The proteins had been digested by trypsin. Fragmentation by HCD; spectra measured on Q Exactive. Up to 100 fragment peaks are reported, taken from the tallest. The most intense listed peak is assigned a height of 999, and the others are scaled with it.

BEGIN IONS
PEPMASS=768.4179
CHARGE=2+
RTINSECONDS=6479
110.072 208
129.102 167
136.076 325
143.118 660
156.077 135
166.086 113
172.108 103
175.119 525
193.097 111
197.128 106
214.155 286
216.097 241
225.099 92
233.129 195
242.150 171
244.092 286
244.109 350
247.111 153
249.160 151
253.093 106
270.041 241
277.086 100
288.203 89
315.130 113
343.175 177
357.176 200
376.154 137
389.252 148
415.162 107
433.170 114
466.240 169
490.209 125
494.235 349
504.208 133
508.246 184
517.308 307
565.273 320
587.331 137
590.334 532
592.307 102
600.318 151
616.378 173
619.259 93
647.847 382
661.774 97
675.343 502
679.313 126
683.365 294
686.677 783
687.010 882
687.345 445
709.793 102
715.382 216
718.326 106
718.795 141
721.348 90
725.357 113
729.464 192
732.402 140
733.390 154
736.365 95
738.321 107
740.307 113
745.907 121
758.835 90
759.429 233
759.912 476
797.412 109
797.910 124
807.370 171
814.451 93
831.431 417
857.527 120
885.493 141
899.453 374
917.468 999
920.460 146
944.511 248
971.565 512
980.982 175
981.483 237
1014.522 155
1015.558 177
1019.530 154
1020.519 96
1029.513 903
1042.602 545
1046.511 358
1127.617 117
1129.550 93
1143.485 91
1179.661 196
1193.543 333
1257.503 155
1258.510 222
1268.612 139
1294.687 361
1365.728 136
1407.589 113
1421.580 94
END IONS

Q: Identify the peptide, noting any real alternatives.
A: [Carbamidomethyl]-IADHANQLVQTIR, 85%

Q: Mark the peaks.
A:
- 110.072: immonium H
- 143.118: a1
- 175.119: y1
- 214.155: a2
- 242.150: b2
- 288.203: y2
- 357.176: b3
- 389.252: y3
- 466.240: a4
- 494.235: b4
- 517.308: y4
- 565.273: b5
- 590.334: y10(2+)
- 616.378: y5
- 647.847: y11(2+)
- 679.313: b6
- 683.365: y12(2+)
- 729.464: y6
- 759.912: precursor-NH3(2+)
- 807.370: b7
- 857.527: y7
- 920.460: b8
- 971.565: y8
- 1019.530: b9
- 1042.602: y9
- 1179.661: y10
- 1294.687: y11
- 1365.728: y12

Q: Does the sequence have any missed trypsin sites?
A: None were missed.

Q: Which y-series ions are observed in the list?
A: y1, y2, y3, y4, y5, y6, y7, y8, y9, y10, y11 and y12.